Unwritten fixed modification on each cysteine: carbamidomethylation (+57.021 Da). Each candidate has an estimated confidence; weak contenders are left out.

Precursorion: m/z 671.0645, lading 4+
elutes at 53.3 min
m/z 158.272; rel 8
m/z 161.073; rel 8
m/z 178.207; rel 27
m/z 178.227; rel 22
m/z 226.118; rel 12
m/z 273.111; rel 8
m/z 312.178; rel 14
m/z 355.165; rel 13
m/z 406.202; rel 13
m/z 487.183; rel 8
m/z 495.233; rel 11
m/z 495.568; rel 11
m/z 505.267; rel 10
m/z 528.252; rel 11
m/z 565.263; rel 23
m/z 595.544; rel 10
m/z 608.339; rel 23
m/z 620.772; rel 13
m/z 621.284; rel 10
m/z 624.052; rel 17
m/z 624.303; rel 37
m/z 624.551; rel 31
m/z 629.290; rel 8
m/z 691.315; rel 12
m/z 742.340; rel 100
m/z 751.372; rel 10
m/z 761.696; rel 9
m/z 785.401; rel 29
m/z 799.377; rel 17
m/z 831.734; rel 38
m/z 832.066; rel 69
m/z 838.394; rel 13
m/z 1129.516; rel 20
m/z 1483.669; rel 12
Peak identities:
ion	m/z
y2+ +HR	312.18
y4+ +SE	528.25
y5+ +Y	691.32
y6+ +F	838.39
y9+ +PGH	1129.52
y9++	565.26
y12+ +PQE	1483.67
y12++	742.34
y12+++	495.23
y14+++ +CK(gg)	629.29
y19+++	799.38
y20+++ +P	831.73
y20++++	624.05
y10-H2O++	620.77
a2+	161.07
internal-PQ	226.12
internal-PPQSVV	608.34
y12+++ 13C	495.57
y20++++ 13C	624.30
y20++++ 13C2	624.55
y20+++ 13C	832.07
Best candidate: GMPPQSVVCK(gg)PQEPGHFYSEHR
ID confidence: 0.90
Other candidates: none
PTMs: a diglycine remnant of ubiquitin on K10
Molecular formula: C116H173N35O35S2
Matched intensity: 74%
Backbone bonds with an ion: 9 of 21
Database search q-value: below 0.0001
Organism: Homo sapiens

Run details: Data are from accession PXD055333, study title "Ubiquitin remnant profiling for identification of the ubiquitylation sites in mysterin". Organism(s): Homo sapiens. The sample: strain: HEK293T; material: cells; genotype: mysterin RING finger mutant (H4014N) overexpression; extract: K-ε-GG ubiquitin remnant peptide enrichment. Proteolytic enzyme: trypsin. MS/MS on Orbitrap Fusion Lumos, fragmentation by HCD.